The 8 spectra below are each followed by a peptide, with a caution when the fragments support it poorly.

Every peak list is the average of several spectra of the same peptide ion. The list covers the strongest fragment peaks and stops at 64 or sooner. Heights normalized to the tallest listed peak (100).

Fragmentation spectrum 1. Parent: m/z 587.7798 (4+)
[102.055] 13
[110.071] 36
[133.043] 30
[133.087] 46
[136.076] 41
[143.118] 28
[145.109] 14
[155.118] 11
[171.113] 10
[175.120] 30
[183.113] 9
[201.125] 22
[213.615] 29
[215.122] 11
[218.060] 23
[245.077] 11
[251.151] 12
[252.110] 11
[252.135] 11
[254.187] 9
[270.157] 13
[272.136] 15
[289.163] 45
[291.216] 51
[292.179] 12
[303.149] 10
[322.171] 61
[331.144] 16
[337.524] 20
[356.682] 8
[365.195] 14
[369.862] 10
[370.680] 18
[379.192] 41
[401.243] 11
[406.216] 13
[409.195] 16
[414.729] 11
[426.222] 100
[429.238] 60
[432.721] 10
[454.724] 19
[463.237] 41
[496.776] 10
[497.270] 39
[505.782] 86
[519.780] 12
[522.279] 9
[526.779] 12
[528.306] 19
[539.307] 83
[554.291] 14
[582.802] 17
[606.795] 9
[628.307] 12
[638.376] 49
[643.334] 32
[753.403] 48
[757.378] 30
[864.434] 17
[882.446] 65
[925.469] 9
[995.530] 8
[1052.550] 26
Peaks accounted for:
175.120 → y(1)+ +R
289.163 → y(2)+ +N
426.222 → y(3)+ +H
213.615 → y(3)++
539.307 → y(4)+ +L
270.157 → y(4)++
638.376 → y(5)+ +V
753.403 → y(6)+ +D
882.446 → y(7)+ +E
995.530 → y(8)+ +I
1052.550 → y(9)+ +G
526.779 → y(9)++
606.795 → y(10)++ +C(+57.02)
292.179 → b(1)+ +(+144.10)-F
429.238 → b(2)+ +H
215.122 → b(2)++
528.306 → b(3)+ +V
643.334 → b(4)+ +D
322.171 → b(4)++
757.378 → b(5)+ +N
379.192 → b(5)++
272.136 → y(2)-NH3+
409.195 → y(3)-NH3+
522.279 → y(4)-NH3+
864.434 → y(7)-H2O+
432.721 → y(7)-H2O++
370.680 → b(5)-NH3++
925.469 → b(7)-H3PO4+
463.237 → b(7)-H3PO4++
519.780 → b(8)-H3PO4++
628.307 → b(10)-H3PO4++
401.243 → a(2)+
143.118 → int GI-CO
171.113 → int GI
218.060 → int C(+57.02)G
245.077 → int ED
251.151 → int LH
252.110 → int HN
331.144 → int LC(+57.02)G
365.195 → int LHN
102.055 → Imm-E
110.071 → Imm-H
133.043 → Imm-C(cam)
145.109 → whole tag
Best match: (+144.10)-FHVDNVS(+79.97)LC(+57.02)GIEDVLHNR
ID confidence: near certain, 99%
Theoretical neutral mass: 2347.0902 Da; Bonds covered: 15 of 17; Order not fixed by the main ion series: V6-L8

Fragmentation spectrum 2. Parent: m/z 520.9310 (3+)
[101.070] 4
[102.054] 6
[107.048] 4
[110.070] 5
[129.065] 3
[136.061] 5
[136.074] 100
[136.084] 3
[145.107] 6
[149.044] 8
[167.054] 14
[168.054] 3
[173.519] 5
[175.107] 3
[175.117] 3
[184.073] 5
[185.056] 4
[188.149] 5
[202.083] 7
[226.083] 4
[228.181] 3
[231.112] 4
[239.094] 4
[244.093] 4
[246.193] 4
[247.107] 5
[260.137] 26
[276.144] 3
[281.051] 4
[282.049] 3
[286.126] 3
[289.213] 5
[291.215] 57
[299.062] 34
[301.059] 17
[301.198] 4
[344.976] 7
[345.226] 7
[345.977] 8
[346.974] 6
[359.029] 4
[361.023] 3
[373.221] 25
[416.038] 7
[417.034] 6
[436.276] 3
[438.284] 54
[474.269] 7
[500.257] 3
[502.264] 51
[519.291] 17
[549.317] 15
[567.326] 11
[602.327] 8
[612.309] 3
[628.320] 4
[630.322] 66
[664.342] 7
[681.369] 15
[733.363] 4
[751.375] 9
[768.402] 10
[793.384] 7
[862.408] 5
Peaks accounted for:
291.215 → y(1)+ +K(+144.10)
438.284 → y(2)+ +F
567.326 → y(3)+ +E
681.369 → y(4)+ +N
768.402 → y(5)+ +S
260.137 → b(1)+ +(+144.10)-D
373.221 → b(2)+ +I
502.264 → b(3)+ +E
630.322 → b(4)+ +Q
793.384 → b(5)+ +Y
549.317 → y(3)-H2O+
664.342 → y(4)-NH3+
751.375 → y(5)-NH3+
612.309 → b(4)-H2O+
862.408 → b(6)-H2O+
345.226 → a(2)+
474.269 → a(3)+
602.327 → a(4)+
184.073 → int SN-H2O
202.083 → int SN
226.083 → int NE-H2O
244.093 → int NE
101.070 → Imm-Q
102.054 → Imm-E
136.074 → Imm-Y
145.107 → whole tag
Best match: (+144.10)-DIEQYSNEFK(+144.10)
ID confidence: near certain, 99%
Theoretical neutral mass: 1559.7711 Da; Bonds covered: 9 of 9; Order not fixed by the main ion series: none

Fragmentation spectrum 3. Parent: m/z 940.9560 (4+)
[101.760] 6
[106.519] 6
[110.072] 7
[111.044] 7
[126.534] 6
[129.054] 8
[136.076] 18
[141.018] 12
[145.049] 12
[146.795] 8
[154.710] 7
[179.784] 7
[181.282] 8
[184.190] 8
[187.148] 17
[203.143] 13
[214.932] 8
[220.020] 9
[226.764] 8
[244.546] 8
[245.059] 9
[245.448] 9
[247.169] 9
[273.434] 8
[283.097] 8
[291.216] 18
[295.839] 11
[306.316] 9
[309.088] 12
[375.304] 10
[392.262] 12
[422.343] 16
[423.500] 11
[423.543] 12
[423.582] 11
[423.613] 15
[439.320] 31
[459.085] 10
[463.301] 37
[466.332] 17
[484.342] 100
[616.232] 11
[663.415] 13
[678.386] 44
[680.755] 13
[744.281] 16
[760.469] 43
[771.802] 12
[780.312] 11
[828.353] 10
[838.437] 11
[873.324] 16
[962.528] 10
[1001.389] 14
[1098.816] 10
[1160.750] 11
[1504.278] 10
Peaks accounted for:
291.216 → y(1)+ +K(+144.10)
392.262 → y(2)+ +T
463.301 → y(3)+ +A
663.415 → y(5)+ +SI
760.469 → y(6)+ +P
962.528 → y(8)+ +SD
744.281 → b(4)+
873.324 → b(5)+ +E
1001.389 → b(6)+ +Q
136.076 → Imm-Y
Best match: (+144.10)-C(+57.02)M(+15.99)EYEQNDEVTIAVLDALSQISESDPSIATK(+144.10)
ID confidence: very likely, 90%
Theoretical neutral mass: 3759.7950 Da; Bonds covered: 9 of 30; Order not fixed by the main ion series: C1-Y4, N7-E23, S24-D25, S27-I28

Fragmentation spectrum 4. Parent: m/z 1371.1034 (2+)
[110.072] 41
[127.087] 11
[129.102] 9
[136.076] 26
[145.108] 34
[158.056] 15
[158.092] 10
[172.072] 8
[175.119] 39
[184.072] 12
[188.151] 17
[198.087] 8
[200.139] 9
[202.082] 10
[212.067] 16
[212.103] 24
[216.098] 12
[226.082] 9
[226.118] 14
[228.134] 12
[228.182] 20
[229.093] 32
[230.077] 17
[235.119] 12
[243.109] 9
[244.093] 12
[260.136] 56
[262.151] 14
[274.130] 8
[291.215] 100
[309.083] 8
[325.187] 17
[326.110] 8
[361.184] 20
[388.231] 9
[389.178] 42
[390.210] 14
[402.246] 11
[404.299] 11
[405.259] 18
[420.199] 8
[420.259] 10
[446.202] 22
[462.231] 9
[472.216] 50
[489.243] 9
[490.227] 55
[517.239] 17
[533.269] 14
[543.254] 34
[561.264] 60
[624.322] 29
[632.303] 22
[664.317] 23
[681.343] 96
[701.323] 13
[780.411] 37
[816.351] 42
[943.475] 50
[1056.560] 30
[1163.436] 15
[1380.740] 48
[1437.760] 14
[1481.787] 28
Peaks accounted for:
175.119 → y(1)+ +R
262.151 → y(2)+ +S
390.210 → y(3)+ +Q
624.322 → y(5)+ +PH
681.343 → y(6)+ +G
780.411 → y(7)+ +V
943.475 → y(8)+ +Y
1056.560 → y(9)+ +L
1380.740 → y(12)+ +PNI
1481.787 → y(13)+ +T
260.136 → b(1)+ +(+144.10)-D
389.178 → b(2)+ +E
490.227 → b(3)+ +T
561.264 → b(4)+ +A
632.303 → b(5)+ +A
158.092 → y(1)-NH3+
664.317 → y(6)-NH3+
472.216 → b(3)-H2O+
543.254 → b(4)-H2O+
701.323 → b(6)-H3PO4+
816.351 → b(7)-H3PO4+
361.184 → a(2)+
462.231 → a(3)+
533.269 → a(4)+
198.087 → int QS-H2O
200.139 → int NI-CO
212.103 → int PN
216.098 → int QS
228.134 → int NI
235.119 → int PH
325.187 → int PNI
420.199 → int GPHQ
110.072 → Imm-H
136.076 → Imm-Y
145.108 → whole tag
Best match: (+144.10)-DETAAS(+79.97)DC(+57.02)ADTPNILYVGPHQSR
ID confidence: near certain, 98%
Theoretical neutral mass: 2740.1922 Da; Bonds covered: 15 of 22; Order not fixed by the main ion series: S6-D10, P12-I14, P19-H20

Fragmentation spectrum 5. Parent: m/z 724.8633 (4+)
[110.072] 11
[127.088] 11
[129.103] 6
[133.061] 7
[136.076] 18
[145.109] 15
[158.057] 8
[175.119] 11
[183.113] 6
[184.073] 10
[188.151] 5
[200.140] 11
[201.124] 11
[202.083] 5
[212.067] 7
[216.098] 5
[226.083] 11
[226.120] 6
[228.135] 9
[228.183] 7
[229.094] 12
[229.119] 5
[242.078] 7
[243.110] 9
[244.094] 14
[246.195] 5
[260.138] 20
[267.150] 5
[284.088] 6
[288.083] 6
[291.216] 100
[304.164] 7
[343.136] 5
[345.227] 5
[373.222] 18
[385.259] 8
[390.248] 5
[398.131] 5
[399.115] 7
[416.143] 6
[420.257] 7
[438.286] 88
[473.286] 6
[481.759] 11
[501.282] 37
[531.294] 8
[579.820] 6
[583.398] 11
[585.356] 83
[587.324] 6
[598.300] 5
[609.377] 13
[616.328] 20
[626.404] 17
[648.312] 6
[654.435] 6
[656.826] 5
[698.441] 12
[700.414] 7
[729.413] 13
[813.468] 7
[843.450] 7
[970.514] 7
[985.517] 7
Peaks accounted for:
291.216 → y(1)+ +K(+144.10)
438.286 → y(2)+ +F
585.356 → y(3)+ +F
698.441 → y(4)+ +I
813.468 → y(5)+ +D
985.517 → y(7)+ +GD
260.138 → b(1)+ +(+144.10)-D
373.222 → b(2)+ +I
501.282 → b(3)+ +Q
970.514 → b(7)+
598.300 → b(4)-NH3+
345.227 → a(2)+
473.286 → a(3)+
200.140 → int NI-CO
201.124 → int DI-CO
216.098 → int DQ-CO
228.135 → int NI
229.094 → int NN
229.119 → int DI
243.110 → int QN
244.094 → int DQ
288.083 → int GDD
343.136 → int NNN
416.143 → int DQGD
145.109 → whole tag
Best match: (+144.10)-DIQNINQNNNIVGSDQGDDIFFK(+144.10)
ID confidence: very likely, 90%
Theoretical neutral mass: 2895.4242 Da; Bonds covered: 10 of 22; Order not fixed by the main ion series: N4-Q7, N8-Q16, G17-D18

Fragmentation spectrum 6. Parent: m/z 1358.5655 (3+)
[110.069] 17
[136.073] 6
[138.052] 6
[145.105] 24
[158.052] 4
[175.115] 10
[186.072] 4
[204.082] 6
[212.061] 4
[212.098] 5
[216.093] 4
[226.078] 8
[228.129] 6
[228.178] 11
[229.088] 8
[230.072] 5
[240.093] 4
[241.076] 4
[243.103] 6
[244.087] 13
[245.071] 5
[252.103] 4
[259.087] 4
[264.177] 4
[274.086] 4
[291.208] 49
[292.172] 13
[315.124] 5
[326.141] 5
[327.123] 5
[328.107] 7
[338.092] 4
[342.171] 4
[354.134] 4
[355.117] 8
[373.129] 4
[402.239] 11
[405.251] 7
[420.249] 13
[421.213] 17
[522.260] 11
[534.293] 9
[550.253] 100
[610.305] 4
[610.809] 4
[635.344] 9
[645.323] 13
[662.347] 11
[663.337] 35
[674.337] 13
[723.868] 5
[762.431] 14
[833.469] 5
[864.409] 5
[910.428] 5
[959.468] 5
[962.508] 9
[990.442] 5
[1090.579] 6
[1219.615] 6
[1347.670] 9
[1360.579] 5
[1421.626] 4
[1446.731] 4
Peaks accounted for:
291.208 → y(1)+ +K(+144.10)
420.249 → y(2)+ +E
534.293 → y(3)+ +N
662.347 → y(4)+ +Q
864.409 → y(6)+ +SD
1421.626 → y(11)+
292.172 → b(1)+ +(+144.10)-F
421.213 → b(2)+ +E
550.253 → b(3)+ +E
663.337 → b(4)+ +I
990.442 → b(7)+ +PDD
402.239 → y(2)-H2O+
645.323 → b(4)-H2O+
264.177 → a(1)+
522.260 → a(3)+
635.344 → a(4)+
212.098 → int PN
216.093 → int NT
226.078 → int EN-H2O
229.088 → int NN
230.072 → int DN
241.076 → int EE-H2O
243.103 → int QN
244.087 → int EN
259.087 → int EE
326.141 → int PNN
327.123 → int DPN
328.107 → int PDD
354.134 → int SEH
110.069 → Imm-H
145.105 → whole tag
Best match: (+144.10)-FEEIPDDPNNS(+79.97)LDNTENSEHMNTNNNSDQNEK(+144.10)
ID confidence: long shot, 35%
Close rivals: (+144.10)-FEEIPDDPNNSLDNTENS(+79.97)EHMNTNNNSDQNEK(+144.10) - long shot, 25%; (+144.10)-FEEIPDDPNNSLDNTENSEHMNT(+79.97)NNNSDQNEK(+144.10) - long shot, 15%; (+144.10)-FEEIPDDPNNSLDNT(+79.97)ENSEHMNTNNNSDQNEK(+144.10) - long shot, 10%
The fragments leave the site open.

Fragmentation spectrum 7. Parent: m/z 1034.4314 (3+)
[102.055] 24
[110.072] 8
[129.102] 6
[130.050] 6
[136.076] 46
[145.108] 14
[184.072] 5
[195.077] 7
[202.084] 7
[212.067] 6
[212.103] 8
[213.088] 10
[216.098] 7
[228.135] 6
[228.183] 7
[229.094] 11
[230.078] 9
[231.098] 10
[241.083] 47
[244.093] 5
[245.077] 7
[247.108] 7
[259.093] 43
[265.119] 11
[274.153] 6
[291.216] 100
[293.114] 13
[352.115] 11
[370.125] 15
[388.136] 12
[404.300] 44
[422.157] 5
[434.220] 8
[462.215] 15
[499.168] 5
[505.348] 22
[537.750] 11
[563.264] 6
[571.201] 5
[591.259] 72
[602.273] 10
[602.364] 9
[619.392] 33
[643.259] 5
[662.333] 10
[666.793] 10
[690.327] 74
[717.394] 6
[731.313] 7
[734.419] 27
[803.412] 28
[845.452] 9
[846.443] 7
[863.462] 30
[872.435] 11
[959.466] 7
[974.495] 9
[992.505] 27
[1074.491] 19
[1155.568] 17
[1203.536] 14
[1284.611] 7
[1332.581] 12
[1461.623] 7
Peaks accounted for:
291.216 → y(1)+ +K(+144.10)
404.300 → y(2)+ +L
505.348 → y(3)+ +T
619.392 → y(4)+ +N
734.419 → y(5)+ +D
863.462 → y(6)+ +E
992.505 → y(7)+ +E
1155.568 → y(8)+ +Y
1284.611 → y(9)+ +E
274.153 → b(1)+ +(+144.10)-E
462.215 → b(3)+ +GM
591.259 → b(4)+ +E
690.327 → b(5)+ +V
803.412 → b(6)+ +L
602.364 → y(4)-NH3+
717.394 → y(5)-NH3+
845.452 → y(6)-H2O+
974.495 → y(7)-H2O+
872.435 → b(7)-H3PO4+
959.466 → b(8)-H3PO4+
1074.491 → b(9)-H3PO4+
1203.536 → b(10)-H3PO4+
1332.581 → b(11)-H3PO4+
1461.623 → b(12)-H3PO4+
434.220 → a(3)+
563.264 → a(4)+
662.333 → a(5)+
202.084 → int DN-CO
216.098 → int NT
230.078 → int DN
231.098 → int EE-CO
241.083 → int EE-H2O
245.077 → int DE
259.093 → int EE
265.119 → int EY-CO
293.114 → int EY
370.125 → int EEE-H2O
388.136 → int EEE
422.157 → int EEY
102.055 → Imm-E
136.076 → Imm-Y
145.108 → whole tag
846.443 → y(6)-H2O+ M+1
Best match: (+144.10)-EGMEVLS(+79.97)SDEEEEEEYEEDNTLK(+144.10)
ID confidence: toss-up, 60%
Close rivals: (+144.10)-EGMEVLSS(+79.97)DEEEEEEYEEDNTLK(+144.10) - toss-up, 40%
The fragments leave the site open.
Organism: Plasmodium falciparum

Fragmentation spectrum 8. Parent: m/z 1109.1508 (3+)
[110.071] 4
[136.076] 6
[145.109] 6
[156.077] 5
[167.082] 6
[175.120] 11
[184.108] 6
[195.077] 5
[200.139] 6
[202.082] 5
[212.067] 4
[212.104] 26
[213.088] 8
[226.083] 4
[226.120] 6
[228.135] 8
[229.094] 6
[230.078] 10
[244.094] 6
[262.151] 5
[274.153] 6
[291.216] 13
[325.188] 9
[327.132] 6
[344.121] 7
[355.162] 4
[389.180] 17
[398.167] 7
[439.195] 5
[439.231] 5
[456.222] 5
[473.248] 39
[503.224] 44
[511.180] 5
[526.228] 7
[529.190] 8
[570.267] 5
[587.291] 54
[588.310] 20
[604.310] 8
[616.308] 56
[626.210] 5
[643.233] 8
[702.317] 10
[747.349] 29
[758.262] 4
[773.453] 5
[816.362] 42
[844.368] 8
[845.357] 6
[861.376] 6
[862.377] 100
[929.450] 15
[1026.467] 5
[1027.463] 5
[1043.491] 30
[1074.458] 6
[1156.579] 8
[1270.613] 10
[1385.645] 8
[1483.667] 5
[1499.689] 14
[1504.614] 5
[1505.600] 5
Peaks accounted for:
175.120 → y(1)+ +R
262.151 → y(2)+ +S
473.248 → y(4)+ +PN
587.291 → y(5)+ +N
702.317 → y(6)+ +D
816.362 → y(7)+ +N
929.450 → y(8)+ +I
1043.491 → y(9)+ +N
1156.579 → y(10)+ +L
1270.613 → y(11)+ +N
1385.645 → y(12)+ +D
1499.689 → y(13)+ +N
456.222 → y(4)-NH3+
570.267 → y(5)-NH3+
1026.467 → y(9)-NH3+
325.188 → int PNI
327.132 → int PDN
344.121 → int NDN
439.231 → int NPNI
529.190 → int PDNSD
643.233 → int PDNSDN
145.109 → whole tag
1027.463 → y(9)-NH3+ M+1
Best match: (+144.10)-E(-18.01)DNIM(+15.99)DPDNSDNPNINDNLNINDNPNSR
ID confidence: very likely, 90%
Theoretical neutral mass: 3324.4307 Da; Bonds covered: 12 of 27; Order not fixed by the main ion series: E1-I15, P25-N26

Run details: Organism of origin: Plasmodium falciparum. Fragmentation: HCD.